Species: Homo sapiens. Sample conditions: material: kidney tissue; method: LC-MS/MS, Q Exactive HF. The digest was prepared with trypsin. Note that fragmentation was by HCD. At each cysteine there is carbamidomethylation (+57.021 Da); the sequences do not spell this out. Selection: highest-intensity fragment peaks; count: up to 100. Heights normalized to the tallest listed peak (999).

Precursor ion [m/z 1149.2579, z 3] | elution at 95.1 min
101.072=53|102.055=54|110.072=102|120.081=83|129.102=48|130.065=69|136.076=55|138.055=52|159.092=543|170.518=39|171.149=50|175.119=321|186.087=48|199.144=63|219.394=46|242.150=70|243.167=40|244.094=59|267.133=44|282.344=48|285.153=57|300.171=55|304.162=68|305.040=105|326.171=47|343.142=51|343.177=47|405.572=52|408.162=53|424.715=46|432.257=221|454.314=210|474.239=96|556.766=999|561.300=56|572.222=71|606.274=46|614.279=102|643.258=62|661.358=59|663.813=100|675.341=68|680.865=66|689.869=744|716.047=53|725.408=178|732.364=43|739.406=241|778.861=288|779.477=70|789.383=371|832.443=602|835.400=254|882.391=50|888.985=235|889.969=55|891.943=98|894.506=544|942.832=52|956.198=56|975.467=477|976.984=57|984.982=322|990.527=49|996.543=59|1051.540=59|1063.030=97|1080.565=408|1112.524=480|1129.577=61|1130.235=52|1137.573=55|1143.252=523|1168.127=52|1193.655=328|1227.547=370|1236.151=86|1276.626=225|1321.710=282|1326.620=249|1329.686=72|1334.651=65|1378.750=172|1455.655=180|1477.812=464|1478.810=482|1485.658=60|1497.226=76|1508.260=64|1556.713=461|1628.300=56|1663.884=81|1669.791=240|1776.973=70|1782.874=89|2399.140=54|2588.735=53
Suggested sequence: VVVRPVEDGEIQGVWLLTEVDHWNNEKER (almost certain, 99%)
Chemical formula: C153H237N43O48
Calculated monoisotopic mass: 3444.7426 Da
Error: +2.7 ppm
Intensity explained: 83%
Species: Homo sapiens
Fragment assignments: y8++ (556.766), b13++ (689.869), b15++ (832.443), b8 (894.506), immonium W (159.092), precursor-H2O+++ (1143.252), b14 M+1 (1478.810), y8 (1112.524), y7 (975.467), b14 (1477.812), y12 (1556.713), b10 (1080.565), y6 (789.383), y9 (1227.547), b11 (1193.655), y15++ (984.982), y1 (175.119), y12++ (778.861), b12 (1321.710), y13++ (835.400), y10 (1326.620), b14++ (739.406), y13 (1669.791), b16++ (888.985), y21++ (1276.626), y3 (432.257), b4 (454.314), y11 (1455.655), immonium H (110.072), y9++ (614.279), y10++ (663.813), y14++ (891.943), y17++ (1063.030), y14 (1782.874), b22++ (1236.151), b15 (1663.884), internal IQ (242.150), b7 (779.477), b16 (1776.973), y5 (675.341), y2 (304.162), b13-H2O++ (680.865), b2 (199.144), internal NE (244.094), b12++ (661.358), internal QGV (285.153), y4 (561.300), internal WL (300.171), immonium E (102.055), immonium Q (101.072), a2 (171.149), internal QG (186.087), internal GVW (343.177), internal PVE (326.171)